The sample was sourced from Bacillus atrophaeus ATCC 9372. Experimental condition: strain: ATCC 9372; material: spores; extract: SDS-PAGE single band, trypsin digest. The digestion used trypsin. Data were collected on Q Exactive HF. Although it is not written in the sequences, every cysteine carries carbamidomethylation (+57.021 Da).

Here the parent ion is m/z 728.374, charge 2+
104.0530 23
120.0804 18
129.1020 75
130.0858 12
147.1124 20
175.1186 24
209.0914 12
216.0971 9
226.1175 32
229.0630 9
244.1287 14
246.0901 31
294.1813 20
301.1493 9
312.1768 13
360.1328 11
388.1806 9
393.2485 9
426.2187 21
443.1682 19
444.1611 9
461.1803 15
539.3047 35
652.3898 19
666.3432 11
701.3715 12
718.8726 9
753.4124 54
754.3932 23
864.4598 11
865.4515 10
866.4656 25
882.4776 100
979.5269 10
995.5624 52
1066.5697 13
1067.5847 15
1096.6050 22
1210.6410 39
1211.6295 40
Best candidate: MNNTIETILNHR [very high, 99%]
Mods: none
Chemical formula: C60H102N20O20S
Monoisotopic mass: 1454.7300 Da
Protein: NfrA (BATR1942_16965, A0ABM5M2L0)
Peak annotations: 175.1186 = y1; 312.1768 = y2; 426.2187 = y3; 539.3047 = y4; 652.3898 = y5; 882.4776 = y7; 995.5624 = y8; 1096.6050 = y9; 1210.6410 = y10; 246.0901 = b2; 360.1328 = b3; 461.1803 = b4; 864.4598 = y7-H2O; 865.4515 = y7-NH3; 229.0630 = b2-NH3; 443.1682 = b4-H2O; 216.0971 = int NT; 104.0530 = Imm-M
Likely co-fragmented peptide: DKGSSLISGTDVFK, 2+, precursor 727.38. Ions: 147.1124 = y1; 244.1287 = b2; 294.1813 = y2; 301.1493 = b3; 388.1806 = b4; 393.2485 = y3; 666.3432 = y6; 866.4656 = y8; 1066.5697 = y10